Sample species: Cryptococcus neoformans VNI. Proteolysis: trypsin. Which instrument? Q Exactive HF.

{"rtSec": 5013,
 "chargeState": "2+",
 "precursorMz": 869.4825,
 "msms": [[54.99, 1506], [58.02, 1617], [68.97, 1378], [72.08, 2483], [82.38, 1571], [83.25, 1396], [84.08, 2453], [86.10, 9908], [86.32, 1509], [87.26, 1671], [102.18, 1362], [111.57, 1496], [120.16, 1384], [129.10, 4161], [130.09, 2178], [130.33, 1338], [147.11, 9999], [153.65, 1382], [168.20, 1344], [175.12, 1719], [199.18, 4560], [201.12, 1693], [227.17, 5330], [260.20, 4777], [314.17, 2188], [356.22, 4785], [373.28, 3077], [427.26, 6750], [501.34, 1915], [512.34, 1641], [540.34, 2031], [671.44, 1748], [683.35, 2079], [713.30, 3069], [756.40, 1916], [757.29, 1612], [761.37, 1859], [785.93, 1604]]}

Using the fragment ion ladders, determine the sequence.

The precursor's neutral mass is 1736.950 Da, given m/z 869.4825 and charge 2+.

The y-ion series, read from the C-terminus, with a start of 19.018 (water plus a proton):
y1 147.11: +128.09 = K
y2 260.20: +113.09 = L/I
y3 373.28: +113.08 = L/I
y4 501.34: +128.06 = Q
y6 671.44: +170.10 = a gap, perhaps A + V, or G + L/I
From the last y ion to the intact peptide (MH+): 1066.52 = a gap, left open

From a start of one proton (1.007), the b ions read from the N-terminal end:
b2 227.17: +226.16 = a mass that would fit L/I + L/I
b3 356.22: +129.05 = E
b4 427.26: +71.04 = A
b5 540.34: +113.08 = L/I

b 540.34 plus y 671.44 differs from the neutral mass plus two protons by 527.18 = a gap, left open

Sequence with mass gaps: (226.16 Da)EAL(527.18 Da)(170.10 Da)QLLK. I and L are not distinguished.

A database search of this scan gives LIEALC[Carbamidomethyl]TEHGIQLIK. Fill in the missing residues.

The gap of 226.16 is LI, calculated 226.168.
The gap of 527.18 is C[Carbamidomethyl]TEH, calculated 527.180.
The gap of 170.10 is GI, calculated 170.106.
The peptide's calculated mass is 1736.949 Da.

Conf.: 0.99
Marked peaks:
- imm(K-NH3), 84.08
- imm(L/I), 86.10
- y1-H2O, 129.10
- y1-NH3, 130.09
- y1, 147.11
- a2, 199.18
- b2, 227.17
- y2, 260.20
- internal IEA, 314.17
- b3, 356.22
- y3, 373.28
- b4, 427.26
- y4, 501.34
- a5, 512.34
- b5, 540.34
- y6, 671.44
- b12(2+), 683.35
- y13(2+), 756.40